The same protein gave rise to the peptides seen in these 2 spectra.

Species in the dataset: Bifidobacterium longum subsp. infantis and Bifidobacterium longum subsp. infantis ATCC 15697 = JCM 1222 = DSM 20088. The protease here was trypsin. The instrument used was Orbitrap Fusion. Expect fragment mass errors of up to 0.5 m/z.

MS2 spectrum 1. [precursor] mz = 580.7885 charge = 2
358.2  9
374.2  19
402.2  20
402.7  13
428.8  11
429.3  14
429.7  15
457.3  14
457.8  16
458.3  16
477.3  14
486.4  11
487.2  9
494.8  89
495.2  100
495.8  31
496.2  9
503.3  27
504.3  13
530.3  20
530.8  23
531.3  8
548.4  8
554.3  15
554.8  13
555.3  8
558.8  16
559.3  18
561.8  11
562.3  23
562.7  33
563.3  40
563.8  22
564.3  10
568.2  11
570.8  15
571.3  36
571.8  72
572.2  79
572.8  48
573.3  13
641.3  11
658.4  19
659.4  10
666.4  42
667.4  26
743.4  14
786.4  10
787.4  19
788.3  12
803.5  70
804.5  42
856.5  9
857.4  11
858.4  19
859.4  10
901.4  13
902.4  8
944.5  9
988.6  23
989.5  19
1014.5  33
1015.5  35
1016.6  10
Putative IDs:
  TAGQHYENLK (firm, 99%)
Interpreted peaks: 495.2 (b5), 494.8 (y8(2+)), 571.8 (parent-H2O(2+)), 803.5 (y6), 804.5 (y6 iso1), 666.4 (y5), 1014.5 (b9), 503.3 (y4), 988.6 (y8), 402.2 (y6(2+)), 530.3 (y9(2+)), 374.2 (y3), 787.4 (b7), 658.4 (b6), 477.3 (b5-H2O), 901.4 (b8), 788.3 (b7 iso1), 641.3 (b6-NH3), 786.4 (y6-NH3), 659.4 (b6 iso1), 358.2 (b4), 902.4 (b8 iso1)

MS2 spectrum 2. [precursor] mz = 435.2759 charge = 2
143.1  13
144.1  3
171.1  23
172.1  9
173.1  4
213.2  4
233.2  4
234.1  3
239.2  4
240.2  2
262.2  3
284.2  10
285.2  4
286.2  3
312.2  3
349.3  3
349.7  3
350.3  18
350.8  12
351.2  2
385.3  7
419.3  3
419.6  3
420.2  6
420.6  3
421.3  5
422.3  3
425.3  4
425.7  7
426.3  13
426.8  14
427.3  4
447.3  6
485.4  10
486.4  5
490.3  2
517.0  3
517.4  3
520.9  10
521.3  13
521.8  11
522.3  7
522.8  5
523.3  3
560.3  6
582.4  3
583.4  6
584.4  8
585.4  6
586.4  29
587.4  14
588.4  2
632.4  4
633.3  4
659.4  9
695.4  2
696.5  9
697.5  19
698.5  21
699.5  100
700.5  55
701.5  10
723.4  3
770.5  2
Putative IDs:
  AVITPQIK (good, 85%)
Interpreted peaks: 699.5 (y6), 700.5 (y6 iso1), 586.4 (y5), 171.1 (b2), 350.3 (y6(2+)), 587.4 (y5 iso1), 426.3 (parent-H2O(2+)), 143.1 (a2), 485.4 (y4), 284.2 (b3), 385.3 (b4), 723.4 (b7), 582.4 (a6), 695.4 (a7)

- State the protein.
  Pyridoxamine 5'-phosphate oxidase-related, FMN-binding (Blon_1007, B7GQM3, Bifidobacterium longum).

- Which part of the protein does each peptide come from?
  AVITPQIK (2-9), TAGQHYENLK (50-59).

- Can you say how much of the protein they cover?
  Coverage 13% (18/134 residues).